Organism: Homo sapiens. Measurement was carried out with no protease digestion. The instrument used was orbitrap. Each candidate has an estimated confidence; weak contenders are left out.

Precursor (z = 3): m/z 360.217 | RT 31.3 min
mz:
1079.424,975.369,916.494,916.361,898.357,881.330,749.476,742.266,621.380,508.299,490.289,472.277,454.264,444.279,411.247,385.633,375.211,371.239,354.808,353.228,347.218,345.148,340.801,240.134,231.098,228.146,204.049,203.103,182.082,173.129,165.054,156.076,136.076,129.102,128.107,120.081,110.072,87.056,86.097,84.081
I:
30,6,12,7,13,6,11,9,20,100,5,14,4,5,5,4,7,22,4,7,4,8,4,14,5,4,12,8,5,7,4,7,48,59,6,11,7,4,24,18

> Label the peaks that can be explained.
156.076 is y1 +H, 411.247 is y3 +VR, 508.299 is y4 +P, 621.380 is y5 +I, 749.476 is y6 +K, 490.289 is y8^2+ +TE, 173.129 is a2, 353.228 is internal-PVR, 472.277 is internal-TEKI, 84.081 is imm. K-17, 86.097 is imm. L/I, 110.072 is imm. H

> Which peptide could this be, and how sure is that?
1) VTEKIPVRH (confidence 99%)